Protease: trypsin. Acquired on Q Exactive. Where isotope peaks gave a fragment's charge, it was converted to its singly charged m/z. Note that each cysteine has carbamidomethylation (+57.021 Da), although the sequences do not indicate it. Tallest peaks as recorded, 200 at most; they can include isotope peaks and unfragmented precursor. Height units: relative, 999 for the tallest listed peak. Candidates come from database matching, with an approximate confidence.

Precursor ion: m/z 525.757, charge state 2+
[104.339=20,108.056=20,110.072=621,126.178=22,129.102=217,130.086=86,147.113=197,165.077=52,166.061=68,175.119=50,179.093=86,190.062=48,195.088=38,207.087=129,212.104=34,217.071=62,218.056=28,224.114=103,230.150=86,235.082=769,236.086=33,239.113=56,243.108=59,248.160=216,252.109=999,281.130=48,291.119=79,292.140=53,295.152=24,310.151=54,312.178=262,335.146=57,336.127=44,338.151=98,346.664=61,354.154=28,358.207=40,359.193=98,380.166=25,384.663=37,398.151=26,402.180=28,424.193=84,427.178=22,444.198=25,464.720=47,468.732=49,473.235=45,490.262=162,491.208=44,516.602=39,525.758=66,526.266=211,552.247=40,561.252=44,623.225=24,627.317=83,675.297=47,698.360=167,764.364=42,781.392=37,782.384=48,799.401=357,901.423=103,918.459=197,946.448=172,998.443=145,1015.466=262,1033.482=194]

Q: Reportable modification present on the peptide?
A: No, nothing to report.

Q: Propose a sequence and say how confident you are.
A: NHTAHNQTK (prob. 99%)

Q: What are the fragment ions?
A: 252.109 (b2), 235.082 (b2-17), 110.072 (immonium H), 799.401 (y7), 129.102 (y1-18), 248.160 (y2), 147.113 (y1), 918.459 (y8-18), 698.360 (y6), 490.262 (y4), 224.114 (a2), 338.151 (b6^2), 359.193 (y3-17), 230.150 (y2-18), 130.086 (y1-17), 424.193 (b4), 627.317 (y5), 525.758 (parent^2), 243.108 (int. NQ), 335.146 (b3-18), 239.113 (int. HT), 310.151 (int. HTA), 292.140 (int. HTA-18), 468.732 (y8^2), 782.384 (y7-17), 281.130 (b5^2), 675.297 (b6), 473.235 (y4-17), 336.127 (b3-17), 561.252 (b5), 358.207 (y3-18), 781.392 (y7-18), 236.086 (b2-17+i), 402.180 (b7^2), 380.166 (int. HNQ)

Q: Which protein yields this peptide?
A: 60S ribosomal protein L29 (DASC09_057830, A0AAV5QVA6, Saccharomycopsis crataegensis), residues 6 to 14.

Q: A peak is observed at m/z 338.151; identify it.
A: That peak, m/z 338.151, is b6^2: the first 6 residues (NHTAHN), charge 2+.

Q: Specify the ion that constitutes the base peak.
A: m/z 252.109, ion b2, the first 2 residues (NH), charge 1+.